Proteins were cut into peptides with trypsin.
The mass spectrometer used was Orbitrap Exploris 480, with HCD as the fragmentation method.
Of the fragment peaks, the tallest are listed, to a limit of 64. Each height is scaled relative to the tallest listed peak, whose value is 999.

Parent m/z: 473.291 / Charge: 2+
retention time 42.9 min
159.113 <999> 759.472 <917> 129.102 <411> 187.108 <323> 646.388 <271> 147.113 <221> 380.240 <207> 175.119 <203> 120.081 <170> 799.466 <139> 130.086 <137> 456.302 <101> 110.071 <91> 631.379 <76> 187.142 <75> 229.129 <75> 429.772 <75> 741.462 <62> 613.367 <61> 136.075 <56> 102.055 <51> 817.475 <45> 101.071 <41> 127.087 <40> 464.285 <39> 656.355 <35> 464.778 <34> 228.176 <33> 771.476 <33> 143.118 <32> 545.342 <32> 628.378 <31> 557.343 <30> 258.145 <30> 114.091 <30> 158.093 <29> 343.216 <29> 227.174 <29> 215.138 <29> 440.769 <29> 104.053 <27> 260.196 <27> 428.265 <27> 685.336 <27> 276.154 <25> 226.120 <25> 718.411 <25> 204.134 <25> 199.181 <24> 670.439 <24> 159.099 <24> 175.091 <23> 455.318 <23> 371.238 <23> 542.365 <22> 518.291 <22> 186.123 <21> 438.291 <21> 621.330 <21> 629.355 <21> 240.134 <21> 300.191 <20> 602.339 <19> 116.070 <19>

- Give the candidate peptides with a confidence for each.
    SVLTRLEK: confident, 99%

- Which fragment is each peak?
  102.055 -> Imm-E | 129.102 -> y1-18 | 130.086 -> y1-17 | 147.113 -> y1 | 159.113 -> a2 | 187.108 -> b2 | 215.138 -> int(LT) | 258.145 -> y2-18 | 276.154 -> y2 | 300.191 -> b3 | 371.238 -> y6-18^2 | 380.240 -> y6^2 | 429.772 -> y7^2 | 464.285 -> parent-18^2 | 464.778 -> parent-17^2 | 545.342 -> y4 | 557.343 -> b5 | 628.378 -> y5-18 | 646.388 -> y5 | 741.462 -> y6-18 | 759.472 -> y6 | 771.476 -> a7 | 799.466 -> b7

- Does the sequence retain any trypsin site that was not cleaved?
  1 skipped, after R5.

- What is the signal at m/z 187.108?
  The ion b2 accounts for m/z 187.108: the first 2 residues (SV), charge 1+.